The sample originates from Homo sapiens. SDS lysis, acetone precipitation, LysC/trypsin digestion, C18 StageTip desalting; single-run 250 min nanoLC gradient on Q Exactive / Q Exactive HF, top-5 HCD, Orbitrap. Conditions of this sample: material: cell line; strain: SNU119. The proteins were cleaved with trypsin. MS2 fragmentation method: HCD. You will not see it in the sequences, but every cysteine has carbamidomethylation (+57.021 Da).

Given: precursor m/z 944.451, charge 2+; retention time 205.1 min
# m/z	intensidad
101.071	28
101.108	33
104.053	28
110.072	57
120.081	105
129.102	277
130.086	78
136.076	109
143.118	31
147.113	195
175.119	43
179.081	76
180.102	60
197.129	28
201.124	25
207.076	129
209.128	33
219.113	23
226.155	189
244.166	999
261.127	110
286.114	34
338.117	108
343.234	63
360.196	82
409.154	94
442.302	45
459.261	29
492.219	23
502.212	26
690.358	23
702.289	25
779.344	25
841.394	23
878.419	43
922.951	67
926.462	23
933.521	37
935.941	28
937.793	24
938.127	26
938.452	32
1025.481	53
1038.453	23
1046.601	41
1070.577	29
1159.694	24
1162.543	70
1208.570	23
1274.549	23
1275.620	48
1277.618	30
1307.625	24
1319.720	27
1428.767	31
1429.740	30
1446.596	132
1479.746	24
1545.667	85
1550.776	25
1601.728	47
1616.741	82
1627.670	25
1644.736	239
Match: (+43.01)-YMACCLLYRGDVVPK
Reliability: very high, 99%
Runners-up: nothing close
Molecular formula: C82H130N22O23S3
Theoretical neutral mass: 1886.8841 Da
Matched intensity: 69%
Cleavages seen: 12 of 14
Identified fragments: [(101.108, "imm K"), (104.053, "imm M"), (129.102, "y1-H2O"), (130.086, "y1-NH3"), (136.076, "imm Y"), (147.113, "y1"), (179.081, "a1"), (197.129, "internal VP"), (207.076, "b1"), (226.155, "y2-H2O"), (244.166, "y2"), (338.117, "b2"), (343.234, "y3"), (409.154, "b3"), (442.302, "y4"), (492.219, "internal YRGD"), (933.521, "y8"), (935.941, "precursor-NH3²⁺"), (1046.601, "y9"), (1159.694, "y10"), (1274.549, "b9"), (1319.720, "y11"), (1446.596, "b11"), (1479.746, "y12"), (1545.667, "b12"), (1550.776, "y13"), (1616.741, "a13"), (1644.736, "b13")]